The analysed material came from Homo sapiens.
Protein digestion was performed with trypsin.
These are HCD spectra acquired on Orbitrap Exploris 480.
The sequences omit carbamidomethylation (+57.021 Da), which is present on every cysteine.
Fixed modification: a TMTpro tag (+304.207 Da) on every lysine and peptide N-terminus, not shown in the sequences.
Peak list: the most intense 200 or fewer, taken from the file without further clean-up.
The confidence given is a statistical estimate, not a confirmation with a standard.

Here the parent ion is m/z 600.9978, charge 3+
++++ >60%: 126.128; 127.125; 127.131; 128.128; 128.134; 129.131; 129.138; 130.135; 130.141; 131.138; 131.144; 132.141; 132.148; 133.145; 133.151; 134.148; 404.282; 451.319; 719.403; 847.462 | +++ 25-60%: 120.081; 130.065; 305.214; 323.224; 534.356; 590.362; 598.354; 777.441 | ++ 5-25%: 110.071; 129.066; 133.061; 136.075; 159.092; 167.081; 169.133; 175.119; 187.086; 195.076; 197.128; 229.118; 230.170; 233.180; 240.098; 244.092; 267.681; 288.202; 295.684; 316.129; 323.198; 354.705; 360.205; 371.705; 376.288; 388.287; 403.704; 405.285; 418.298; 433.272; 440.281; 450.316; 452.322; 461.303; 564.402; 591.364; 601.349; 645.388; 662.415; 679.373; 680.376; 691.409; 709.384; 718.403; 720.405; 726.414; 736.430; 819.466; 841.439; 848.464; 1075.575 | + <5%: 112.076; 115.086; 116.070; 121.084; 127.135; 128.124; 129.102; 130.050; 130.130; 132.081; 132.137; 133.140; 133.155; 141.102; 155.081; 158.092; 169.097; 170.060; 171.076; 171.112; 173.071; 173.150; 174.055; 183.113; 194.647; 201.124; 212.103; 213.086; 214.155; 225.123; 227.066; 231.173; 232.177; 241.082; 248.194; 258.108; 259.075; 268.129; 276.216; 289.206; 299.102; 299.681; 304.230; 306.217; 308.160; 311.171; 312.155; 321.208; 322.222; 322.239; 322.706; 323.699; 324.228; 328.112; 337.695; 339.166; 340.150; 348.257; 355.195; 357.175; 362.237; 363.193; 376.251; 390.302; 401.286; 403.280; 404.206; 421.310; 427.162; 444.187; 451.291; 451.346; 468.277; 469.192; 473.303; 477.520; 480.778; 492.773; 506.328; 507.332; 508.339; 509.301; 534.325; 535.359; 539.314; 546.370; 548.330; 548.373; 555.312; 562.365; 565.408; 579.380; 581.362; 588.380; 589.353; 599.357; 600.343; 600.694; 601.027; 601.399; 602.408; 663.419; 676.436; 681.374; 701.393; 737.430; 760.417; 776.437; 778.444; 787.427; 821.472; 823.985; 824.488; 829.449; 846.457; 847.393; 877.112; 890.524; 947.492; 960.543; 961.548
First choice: VWEQIDQM[Oxidation]K 0.99
Molecular formula: C68[13C]14H131N15[15N]4O23S
Precursor error: -1.2 ppm
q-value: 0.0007
Measured neutral mass: 1799.972 Da
Residues the ladder does not order: none
Assignments: reporter = 126.13, reporter = 127.13, reporter = 127.13, reporter = 127.14, reporter = 128.12, reporter = 128.13, reporter = 128.13, reporter = 129.13, reporter = 129.14, reporter = 130.13, reporter = 130.14, reporter = 130.14, reporter = 131.14, reporter = 131.14, reporter = 132.14, reporter = 132.14, reporter = 132.15, reporter = 133.14, reporter = 133.15, reporter = 133.15, reporter = 133.16, reporter = 134.15, immonium W = 159.09, ID-28 internal = 201.12, ID internal = 229.12, EQ-18 internal = 240.10, DQ internal = 244.09, EQ internal = 258.11, y(2)-64^2 = 267.68, y(2)^2 = 299.68, tag ion = 305.21, tag ion iso1 = 306.22, WE internal = 316.13, y(3)-17^2 = 355.20, QID internal = 357.18, a(1) = 376.29, b(1) = 404.28, b(1) iso1 = 405.29, WEQ internal = 444.19, y(1) = 451.32, y(1) iso1 = 452.32, y(2)-64 = 534.36, y(2)-64 iso1 = 535.36, a(2) = 562.37, b(2) = 590.36, b(2) iso1 = 591.36, y(2) = 598.35, y(2) iso1 = 599.36, y(3)-64 = 662.42, y(3)-64 iso1 = 663.42, a(3) = 691.41, b(3)-18 = 701.39, y(3)-17 = 709.38, b(3) = 719.40, b(3) iso1 = 720.41, y(3) = 726.41, y(4)-64 = 777.44, y(4)-64 iso1 = 778.44, a(4) = 819.47, b(4)-18 = 829.45, y(4) = 841.44, b(4) = 847.46, b(4) iso1 = 848.46, y(5)-64 = 890.52, b(5) = 960.54, b(5) iso1 = 961.55, b(6) = 1075.58